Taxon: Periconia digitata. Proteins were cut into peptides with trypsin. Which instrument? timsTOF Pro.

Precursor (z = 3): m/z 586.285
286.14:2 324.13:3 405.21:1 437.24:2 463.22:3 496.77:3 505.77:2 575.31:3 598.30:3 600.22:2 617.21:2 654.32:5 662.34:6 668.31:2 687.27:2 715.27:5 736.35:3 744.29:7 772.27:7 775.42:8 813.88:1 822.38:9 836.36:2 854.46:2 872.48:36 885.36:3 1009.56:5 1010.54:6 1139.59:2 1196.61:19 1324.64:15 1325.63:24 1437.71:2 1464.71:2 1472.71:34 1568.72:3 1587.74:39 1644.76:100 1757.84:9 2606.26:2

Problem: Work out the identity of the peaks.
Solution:
y8	872.48
y12 isotope	1325.63
y12	1324.64
y15^2	822.38
y7	775.42
y6	662.34
y12-NH3^2	654.32
b8	885.36
y14-H2O	1568.72
y13^2	736.35
y5	575.31
y11^2	598.30
int GEH	324.13
y8-H2O	854.46
b3	286.14

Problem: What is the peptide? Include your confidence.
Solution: LGDFEGEHPLSISEAR - near certain